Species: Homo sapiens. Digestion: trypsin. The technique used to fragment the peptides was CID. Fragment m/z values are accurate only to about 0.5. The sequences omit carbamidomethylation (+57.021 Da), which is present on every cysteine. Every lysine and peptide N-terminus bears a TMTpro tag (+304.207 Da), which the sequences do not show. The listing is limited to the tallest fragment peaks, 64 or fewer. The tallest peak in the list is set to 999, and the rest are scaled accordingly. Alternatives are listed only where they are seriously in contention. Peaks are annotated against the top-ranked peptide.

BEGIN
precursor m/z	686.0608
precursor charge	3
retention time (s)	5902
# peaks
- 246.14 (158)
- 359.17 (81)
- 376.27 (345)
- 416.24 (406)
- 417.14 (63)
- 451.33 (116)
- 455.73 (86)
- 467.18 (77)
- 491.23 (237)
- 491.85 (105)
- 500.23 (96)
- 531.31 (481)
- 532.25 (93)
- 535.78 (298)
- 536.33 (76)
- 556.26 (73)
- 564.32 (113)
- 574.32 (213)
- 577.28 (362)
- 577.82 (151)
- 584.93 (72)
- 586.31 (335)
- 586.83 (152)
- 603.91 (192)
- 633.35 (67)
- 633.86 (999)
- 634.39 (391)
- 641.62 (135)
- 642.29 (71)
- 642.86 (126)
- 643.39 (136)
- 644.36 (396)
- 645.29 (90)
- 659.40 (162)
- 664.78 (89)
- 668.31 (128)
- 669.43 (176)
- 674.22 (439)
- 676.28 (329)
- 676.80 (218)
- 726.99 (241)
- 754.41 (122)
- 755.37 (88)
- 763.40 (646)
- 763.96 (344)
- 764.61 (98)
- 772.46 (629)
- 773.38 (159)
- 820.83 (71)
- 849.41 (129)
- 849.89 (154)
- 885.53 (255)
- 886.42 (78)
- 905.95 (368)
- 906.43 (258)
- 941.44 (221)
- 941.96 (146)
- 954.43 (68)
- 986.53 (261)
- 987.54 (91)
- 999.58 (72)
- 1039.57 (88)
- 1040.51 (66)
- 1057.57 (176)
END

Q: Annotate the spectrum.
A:
246.14	y2
359.17	y3
416.24	y4
531.31	y5
644.36	y6
772.46	y7
885.53	y8
986.53	y9
1057.57	y10
376.27	b1
574.32	b3
999.58	b8
535.78	b9++
586.31	b10++
763.40	b13++
820.83	b14++
849.41	b15++
905.95	b16++
941.44	b17++
1039.57	y10-H2O
669.43	b4-H2O
577.28	b10-H2O++
633.86	b11-H2O++
659.40	a4
754.41	y7-H2O or b13-H2O++
417.14	y4 isotope
532.25	y5 isotope
645.29	y6 isotope
773.38	y7 isotope
886.42	y8 isotope
987.54	y9 isotope
1040.51	y10-H2O isotope

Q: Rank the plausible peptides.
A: APTLPGSAATLQLDGLAR
Confidence: high, 99%